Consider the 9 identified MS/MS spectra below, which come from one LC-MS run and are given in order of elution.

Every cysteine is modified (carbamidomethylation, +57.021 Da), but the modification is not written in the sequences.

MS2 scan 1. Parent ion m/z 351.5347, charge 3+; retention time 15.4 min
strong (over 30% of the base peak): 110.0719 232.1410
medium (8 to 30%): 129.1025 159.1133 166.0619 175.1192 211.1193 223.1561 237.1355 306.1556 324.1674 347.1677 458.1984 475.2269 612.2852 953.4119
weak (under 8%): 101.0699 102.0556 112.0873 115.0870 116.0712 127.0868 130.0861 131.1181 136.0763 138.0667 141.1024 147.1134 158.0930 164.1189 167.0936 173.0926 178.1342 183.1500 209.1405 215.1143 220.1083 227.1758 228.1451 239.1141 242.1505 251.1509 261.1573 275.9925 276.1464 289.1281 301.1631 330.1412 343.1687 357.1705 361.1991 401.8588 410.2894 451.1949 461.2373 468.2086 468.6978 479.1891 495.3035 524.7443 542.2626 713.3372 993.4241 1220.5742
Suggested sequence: ARPIGPAENK
Reliability: 0.90
Alternatives: none
Formula: C45H77N15O14
Backbone bonds with an ion: 5 of 9
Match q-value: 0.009
Source protein: Multidrug-efflux transporter (HMPREF9195_02028, A0AA87TE65)
Interpreted peaks: [(102.0556, "imm(E)"), (112.0873, "imm(R-NH3)"), (129.1025, "y1-H2O"), (130.0861, "y1-NH3"), (147.1134, "y1"), (211.1193, "b2-NH3"), (228.1451, "b2"), (261.1573, "y2"), (461.2373, "y4"), (495.3035, "b5")]
Another precursor seems to contribute: SVHIQETHQDGR/4 at m/z 352.43, with y1 175.1192, y2 232.1410, b3 324.1674, y3 347.1677, y4 475.2269, y5 612.2852, y6 713.3372, y10 1220.5742

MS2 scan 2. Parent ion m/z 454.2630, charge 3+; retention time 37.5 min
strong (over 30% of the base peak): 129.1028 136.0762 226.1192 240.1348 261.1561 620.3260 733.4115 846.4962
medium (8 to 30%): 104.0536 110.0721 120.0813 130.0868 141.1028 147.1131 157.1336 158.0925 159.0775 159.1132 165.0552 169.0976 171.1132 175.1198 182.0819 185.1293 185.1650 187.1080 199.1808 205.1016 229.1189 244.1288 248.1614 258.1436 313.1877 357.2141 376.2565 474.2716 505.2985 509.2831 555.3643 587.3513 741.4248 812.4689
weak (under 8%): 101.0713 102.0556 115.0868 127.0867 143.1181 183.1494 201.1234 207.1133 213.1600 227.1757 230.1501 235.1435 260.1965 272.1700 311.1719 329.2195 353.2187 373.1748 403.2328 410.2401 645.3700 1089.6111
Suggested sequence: SAIGSVILDEKTK
Reliability: 0.99
Alternatives: none
Formula: C59H105N15O21
Backbone bonds with an ion: 9 of 12
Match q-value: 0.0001
Source protein: Sec translocon accessory complex subunit YajC (HMPREF9195_00362, A0AA87NVK5)
Interpreted peaks: [(102.0556, "imm(E)"), (129.1028, "y1-H2O"), (130.0868, "y1-NH3"), (147.1131, "y1"), (159.0775, "b2"), (226.1192, "int(GSV-H2O)"), (230.1501, "y2-H2O"), (240.1348, "int(IGS-H2O)"), (244.1288, "int(GSV)"), (248.1614, "y2"), (258.1436, "int(IGS)"), (311.1719, "b4-H2O"), (357.2141, "int(IGSV)"), (373.1748, "int(DEK)"), (376.2565, "y3"), (505.2985, "y4"), (620.3260, "y5"), (733.4115, "y6"), (846.4962, "y7"), (1089.6111, "y10")]

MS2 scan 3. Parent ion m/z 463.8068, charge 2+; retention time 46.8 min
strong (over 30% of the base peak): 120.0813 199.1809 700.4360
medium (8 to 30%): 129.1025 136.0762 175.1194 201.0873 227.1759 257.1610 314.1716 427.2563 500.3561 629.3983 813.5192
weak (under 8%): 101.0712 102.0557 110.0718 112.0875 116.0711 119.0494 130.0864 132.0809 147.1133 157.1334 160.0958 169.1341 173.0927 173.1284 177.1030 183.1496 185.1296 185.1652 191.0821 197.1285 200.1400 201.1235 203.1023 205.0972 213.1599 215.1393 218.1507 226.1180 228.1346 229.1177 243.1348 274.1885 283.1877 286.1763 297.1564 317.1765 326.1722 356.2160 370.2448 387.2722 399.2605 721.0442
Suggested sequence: IIAEIIVR
Reliability: 0.95
Alternatives: none
Formula: C43H79N11O11
Backbone bonds with an ion: 7 of 7
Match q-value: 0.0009
Interpreted peaks: [(102.0557, "imm(E)"), (112.0875, "imm(R-NH3)"), (157.1334, "int(IA-CO)"), (173.0927, "int(AE-CO)"), (175.1194, "y1"), (185.1296, "int(IA)"), (185.1652, "int(IV-CO)"), (199.1809, "a2"), (201.0873, "int(AE)"), (213.1599, "int(IV)"), (215.1393, "int(EI-CO)"), (227.1759, "b2"), (243.1348, "int(EI)"), (257.1610, "y2-NH3"), (274.1885, "y2"), (314.1716, "int(IAE)"), (356.2160, "int(EII)"), (370.2448, "y3-NH3"), (387.2722, "y3"), (399.2605, "a4"), (427.2563, "b4"), (500.3561, "y4"), (629.3983, "y5"), (700.4360, "y6"), (813.5192, "y7")]

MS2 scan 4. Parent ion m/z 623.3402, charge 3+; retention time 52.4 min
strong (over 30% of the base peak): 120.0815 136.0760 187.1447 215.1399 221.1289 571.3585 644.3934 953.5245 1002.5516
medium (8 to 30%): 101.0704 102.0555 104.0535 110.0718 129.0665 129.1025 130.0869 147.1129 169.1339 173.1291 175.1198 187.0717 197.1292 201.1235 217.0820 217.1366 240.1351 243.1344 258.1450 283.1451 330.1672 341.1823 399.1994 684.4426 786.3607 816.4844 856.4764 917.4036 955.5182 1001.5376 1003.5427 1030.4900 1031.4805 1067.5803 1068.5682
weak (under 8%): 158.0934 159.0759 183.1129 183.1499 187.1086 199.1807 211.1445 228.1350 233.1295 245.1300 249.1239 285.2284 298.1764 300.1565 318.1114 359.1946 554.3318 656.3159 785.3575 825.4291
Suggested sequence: GSLTITDINPPDMRPIK
Reliability: 0.90
Alternatives: none
Formula: C81H138N22O26S
Backbone bonds with an ion: 7 of 16
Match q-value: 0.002
Source protein: UDP-N-acetylglucosamine 1-carboxyvinyltransferase (murA, A0AA87NT94)
Interpreted peaks: [(104.0535, "imm(M)"), (129.1025, "y1-H2O"), (130.0869, "y1-NH3"), (147.1129, "y1"), (240.1351, "b3-H2O"), (258.1450, "b3"), (330.1672, "int(ITD)"), (341.1823, "b4-H2O"), (359.1946, "b4"), (644.3934, "y5"), (856.4764, "y7"), (953.5245, "y8"), (1067.5803, "y9")]

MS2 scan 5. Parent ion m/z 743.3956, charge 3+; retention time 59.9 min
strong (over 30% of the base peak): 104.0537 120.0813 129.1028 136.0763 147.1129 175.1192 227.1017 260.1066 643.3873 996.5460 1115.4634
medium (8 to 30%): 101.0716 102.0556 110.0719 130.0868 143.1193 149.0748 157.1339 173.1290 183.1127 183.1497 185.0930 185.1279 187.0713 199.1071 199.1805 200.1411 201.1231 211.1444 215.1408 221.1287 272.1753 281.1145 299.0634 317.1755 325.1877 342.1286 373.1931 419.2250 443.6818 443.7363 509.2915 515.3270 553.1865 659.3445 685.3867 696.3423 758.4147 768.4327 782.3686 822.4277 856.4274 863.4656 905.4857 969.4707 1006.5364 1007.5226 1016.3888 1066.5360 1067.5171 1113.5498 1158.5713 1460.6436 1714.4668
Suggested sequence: IANLRAEIDPETFDQLNIR
Reliability: 0.99
Alternatives: none
Formula: C97H158N28O32
Backbone bonds with an ion: 9 of 18
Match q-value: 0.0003
Source protein: Cytoplasmic filament protein A (HMPREF9195_01618, A0AA87TEN0)
Interpreted peaks: [(101.0716, "imm(Q)"), (102.0556, "imm(E)"), (120.0813, "imm(F)"), (157.1339, "a2"), (175.1192, "y1"), (185.1279, "b2"), (342.1286, "int(DPE)"), (515.3270, "y4"), (643.3873, "y5"), (758.4147, "y6"), (768.4327, "b7"), (905.4857, "y7"), (996.5460, "b9"), (1006.5364, "y8")]

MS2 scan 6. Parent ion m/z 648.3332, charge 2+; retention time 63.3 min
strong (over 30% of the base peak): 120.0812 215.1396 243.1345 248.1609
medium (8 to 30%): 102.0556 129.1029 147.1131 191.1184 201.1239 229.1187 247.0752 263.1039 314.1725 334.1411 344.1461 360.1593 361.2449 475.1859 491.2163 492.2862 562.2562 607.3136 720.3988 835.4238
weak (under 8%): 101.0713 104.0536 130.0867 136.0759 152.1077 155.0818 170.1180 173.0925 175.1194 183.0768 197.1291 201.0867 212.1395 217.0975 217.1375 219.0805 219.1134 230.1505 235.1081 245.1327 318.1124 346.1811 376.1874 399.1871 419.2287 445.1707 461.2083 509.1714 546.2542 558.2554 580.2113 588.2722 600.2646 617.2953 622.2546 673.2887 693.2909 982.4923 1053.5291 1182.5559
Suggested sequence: LEAFDIDMITK
Reliability: 0.99
Alternatives: none
Formula: C58H94N12O19S
Backbone bonds with an ion: 9 of 10
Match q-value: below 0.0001
Source protein: Transposase (putative) YhgA-like domain-containing protein (HMPREF9195_01921, A0AA87TEH1)
Interpreted peaks: [(102.0556, "imm(E)"), (104.0536, "imm(M)"), (120.0812, "imm(F)"), (129.1029, "y1-H2O"), (130.0867, "y1-NH3"), (147.1131, "y1"), (173.0925, "int(EA-CO)"), (183.0768, "int(EA-H2O)"), (191.1184, "int(AF-CO)"), (201.0867, "int(EA)"), (201.1239, "int(DI-CO)"), (215.1396, "a2"), (217.1375, "int(MI-CO)"), (219.0805, "int(DM-CO)"), (219.1134, "int(AF)"), (229.1187, "int(DI)"), (230.1505, "y2-H2O"), (235.1081, "int(FD-CO)"), (243.1345, "b2"), (245.1327, "int(MI)"), (247.0752, "int(DM)"), (248.1609, "y2"), (263.1039, "int(FD)"), (314.1725, "b3"), (334.1411, "int(AFD)"), (344.1461, "int(DID)"), (346.1811, "int(MIT)"), (360.1593, "int(IDM)"), (361.2449, "y3"), (376.1874, "int(FDI)"), (461.2083, "int(DMIT)"), (475.1859, "int(DIDM)"), (491.2163, "int(FDID)"), (492.2862, "y4"), (558.2554, "b5-H2O"), (607.3136, "y5"), (720.3988, "y6"), (835.4238, "y7"), (982.4923, "y8"), (1053.5291, "y9")]

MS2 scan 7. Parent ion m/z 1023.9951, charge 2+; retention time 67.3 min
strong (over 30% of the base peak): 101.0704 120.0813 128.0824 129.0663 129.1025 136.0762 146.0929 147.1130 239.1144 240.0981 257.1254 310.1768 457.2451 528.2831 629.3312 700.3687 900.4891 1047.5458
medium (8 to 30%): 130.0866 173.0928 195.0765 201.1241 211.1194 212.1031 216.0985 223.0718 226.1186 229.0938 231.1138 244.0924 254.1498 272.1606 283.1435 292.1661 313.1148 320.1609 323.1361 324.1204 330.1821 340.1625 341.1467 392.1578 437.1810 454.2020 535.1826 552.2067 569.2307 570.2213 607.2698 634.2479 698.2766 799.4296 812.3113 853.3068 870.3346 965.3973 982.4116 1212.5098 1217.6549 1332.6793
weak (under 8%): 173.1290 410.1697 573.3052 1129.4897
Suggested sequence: QQTNNEDGLFTVATAFYK
Reliability: 0.99
Alternatives: none
Formula: C91H135N23O31
Backbone bonds with an ion: 12 of 17
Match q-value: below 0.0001
Source protein: Cyclic nucleotide-binding domain-containing protein (HMPREF9195_00483, A0AA87NUK1)
Interpreted peaks: [(101.0704, "a1"), (120.0813, "imm(F)"), (129.1025, "y1-H2O"), (130.0866, "y1-NH3"), (136.0762, "imm(Y)"), (147.1130, "y1"), (173.0928, "int(AT)"), (173.1290, "int(TV-CO)"), (201.1241, "int(TV)"), (216.0985, "int(TN)"), (229.0938, "int(NN)"), (239.1144, "b2-H2O"), (240.0981, "b2-NH3"), (244.0924, "int(NE)"), (254.1498, "int(TVA-H2O)"), (257.1254, "b2"), (272.1606, "int(TVA)"), (292.1661, "y2-H2O"), (310.1768, "y2"), (320.1609, "int(TAF)"), (330.1821, "a3"), (340.1625, "b3-H2O"), (341.1467, "b3-NH3"), (454.2020, "b4-H2O"), (457.2451, "y3"), (528.2831, "y4"), (569.2307, "b5-NH3"), (629.3312, "y5"), (698.2766, "b6-NH3"), (700.3687, "y6"), (799.4296, "y7"), (812.3113, "b7-H2O"), (900.4891, "y8"), (1047.5458, "y9"), (1129.4897, "b10-H2O"), (1217.6549, "y11"), (1332.6793, "y12")]

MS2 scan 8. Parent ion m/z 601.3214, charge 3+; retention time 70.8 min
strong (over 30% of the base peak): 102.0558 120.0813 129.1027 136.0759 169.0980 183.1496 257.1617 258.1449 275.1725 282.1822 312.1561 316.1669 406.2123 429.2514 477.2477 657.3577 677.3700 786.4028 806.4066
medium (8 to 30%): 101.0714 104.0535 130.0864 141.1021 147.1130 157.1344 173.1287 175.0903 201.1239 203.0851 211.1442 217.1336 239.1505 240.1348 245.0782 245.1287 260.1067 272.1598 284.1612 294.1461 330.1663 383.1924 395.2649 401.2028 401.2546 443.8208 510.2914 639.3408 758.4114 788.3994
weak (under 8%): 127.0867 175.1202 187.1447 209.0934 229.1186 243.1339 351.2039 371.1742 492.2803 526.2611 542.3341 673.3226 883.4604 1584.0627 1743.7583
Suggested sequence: FPAILDEPIESIAMQK
Reliability: 0.99
Alternatives: none
Formula: C82H132N18O25S
Backbone bonds with an ion: 13 of 15
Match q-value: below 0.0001
Source protein: Pyrophosphate--fructose 6-phosphate 1-phosphotransferase (pfp, A0AA87TFM1)
Interpreted peaks: [(101.0714, "imm(Q)"), (102.0558, "imm(E)"), (104.0535, "imm(M)"), (120.0813, "imm(F)"), (129.1027, "y1-H2O"), (130.0864, "y1-NH3"), (141.1021, "int(PA-CO)"), (147.1130, "y1"), (169.0980, "int(PA)"), (173.1287, "int(SI-CO)"), (175.0903, "int(AM-CO)"), (183.1496, "int(PI-CO)"), (201.1239, "int(SI)"), (203.0851, "int(AM)"), (211.1442, "int(PI)"), (217.1336, "a2"), (229.1186, "int(LD)"), (243.1339, "int(IE)"), (245.0782, "int(DE)"), (245.1287, "b2"), (257.1617, "y2-H2O"), (258.1449, "y2-NH3"), (260.1067, "int(MQ)"), (272.1598, "int(SIA)"), (275.1725, "y2"), (282.1822, "int(PAI)"), (312.1561, "int(IES-H2O)"), (316.1669, "b3"), (330.1663, "int(IES)"), (395.2649, "int(PAIL)"), (401.2028, "int(ESIA)"), (401.2546, "a4"), (406.2123, "y3"), (429.2514, "b4"), (477.2477, "y4"), (510.2914, "int(PAILD)"), (542.3341, "b5"), (639.3408, "b6-H2O"), (657.3577, "b6"), (677.3700, "y6"), (758.4114, "a7"), (786.4028, "b7"), (788.3994, "y7-H2O"), (806.4066, "y7"), (883.4604, "b8")]

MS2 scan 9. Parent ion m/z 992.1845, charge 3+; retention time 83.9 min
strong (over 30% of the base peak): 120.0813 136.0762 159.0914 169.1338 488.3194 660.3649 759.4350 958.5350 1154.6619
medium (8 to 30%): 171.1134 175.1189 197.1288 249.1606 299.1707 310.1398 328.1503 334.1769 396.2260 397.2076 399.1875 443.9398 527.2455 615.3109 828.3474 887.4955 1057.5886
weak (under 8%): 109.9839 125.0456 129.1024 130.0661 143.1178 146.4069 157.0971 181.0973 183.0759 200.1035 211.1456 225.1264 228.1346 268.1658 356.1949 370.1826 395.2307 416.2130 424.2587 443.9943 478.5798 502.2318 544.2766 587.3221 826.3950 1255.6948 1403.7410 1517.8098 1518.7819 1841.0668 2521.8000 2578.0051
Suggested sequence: GIYLNALPTEAQWDFTPVAQVGDTLVR
Reliability: 0.90
Alternatives: none
Formula: C136H208N34O41
Backbone bonds with an ion: 12 of 26
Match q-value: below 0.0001
Source protein: V-type ATP synthase alpha chain (atpA, A0AA87NS60)
Interpreted peaks: [(120.0813, "imm(F)"), (129.1024, "int(VG-CO)"), (136.0762, "imm(Y)"), (143.1178, "a2"), (157.0971, "int(VG)"), (159.0914, "imm(W)"), (169.1338, "int(PV-CO)"), (171.1134, "b2"), (175.1189, "y1"), (197.1288, "int(PV)"), (200.1035, "int(AQ)"), (211.1456, "int(LP)"), (228.1346, "int(LN)"), (268.1658, "int(PVA)"), (299.1707, "int(LNA)"), (310.1398, "int(PTE-H2O)"), (328.1503, "int(PTE)"), (334.1769, "b3"), (356.1949, "int(AQVG)"), (396.2260, "int(NALP)"), (399.1875, "int(PTEA)"), (488.3194, "y4"), (527.2455, "int(PTEAQ)"), (544.2766, "b5-NH3"), (615.3109, "b6-NH3"), (660.3649, "y6"), (759.4350, "y7"), (887.4955, "y8"), (958.5350, "y9"), (1057.5886, "y10"), (1154.6619, "y11"), (1255.6948, "y12"), (1517.8098, "y14")]

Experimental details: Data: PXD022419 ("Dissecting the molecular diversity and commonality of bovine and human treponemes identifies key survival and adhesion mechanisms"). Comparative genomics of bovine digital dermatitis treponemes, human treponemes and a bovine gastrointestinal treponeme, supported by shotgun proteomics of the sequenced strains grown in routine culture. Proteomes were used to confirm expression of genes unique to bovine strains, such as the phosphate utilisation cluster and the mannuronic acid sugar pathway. Cell pellets lysed in SDS/DTT with heating and sonication, FASP digestion with trypsin, desalted; nanoLC on a 50 cm C18 column with a 90 min gradient; Q Exactive data-dependent top-10 HCD. The sample: material: cell pellet. Proteolysis: trypsin. Measurements were performed with Q Exactive as the instrument.